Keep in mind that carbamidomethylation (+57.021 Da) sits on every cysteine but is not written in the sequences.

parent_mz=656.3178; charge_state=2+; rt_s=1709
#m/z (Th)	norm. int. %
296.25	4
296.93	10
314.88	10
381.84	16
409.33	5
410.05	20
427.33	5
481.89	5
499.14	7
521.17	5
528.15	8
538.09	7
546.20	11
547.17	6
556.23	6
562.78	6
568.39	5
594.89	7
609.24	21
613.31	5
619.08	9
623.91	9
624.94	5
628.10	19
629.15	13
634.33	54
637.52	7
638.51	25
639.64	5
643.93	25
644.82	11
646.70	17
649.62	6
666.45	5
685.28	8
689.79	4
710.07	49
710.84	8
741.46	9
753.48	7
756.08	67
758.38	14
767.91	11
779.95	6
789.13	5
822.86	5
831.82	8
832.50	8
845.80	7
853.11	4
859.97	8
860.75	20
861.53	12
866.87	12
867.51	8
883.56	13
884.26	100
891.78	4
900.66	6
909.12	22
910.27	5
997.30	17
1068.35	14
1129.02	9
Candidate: ENAIQFM[Oxidation]DSLK 0.99
PTMs: oxidation on M7 | Theoretical neutral mass: 1310.6177 Da | Precursor error: +2.6 ppm | Intensity explained: 35% | Cleavages seen: 5 of 10 | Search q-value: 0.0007 | Neutral mass: 1310.621 Da
Peak assignments: 884.26: y7 | 756.08: y6 | 609.24: y5 | 410.05: b4-H2O | 997.30: y8 | 1068.35: y9 | 296.93: b3-H2O | 314.88: b3 | 685.28: b6-H2O | 528.15: a5 | 538.09: b5-H2O | 499.14: y8²⁺ | 556.23: b5

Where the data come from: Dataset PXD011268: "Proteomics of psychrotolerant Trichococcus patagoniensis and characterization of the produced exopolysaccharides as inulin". The sample comes from Trichococcus patagoniensis. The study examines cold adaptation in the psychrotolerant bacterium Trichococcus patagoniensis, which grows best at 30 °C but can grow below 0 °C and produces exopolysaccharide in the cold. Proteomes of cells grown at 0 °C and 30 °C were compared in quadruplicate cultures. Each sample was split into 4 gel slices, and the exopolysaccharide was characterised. Recorded for this sample: strain: DSM 18806T; material: cells; treatment: growth at 30 °C; extract: French press lysate, in-gel tryptic digest; fraction: gel slice b. Cleavage enzyme: trypsin. Measured on LTQ Orbitrap (CID). Expect fragment mass errors of up to 0.5 m/z.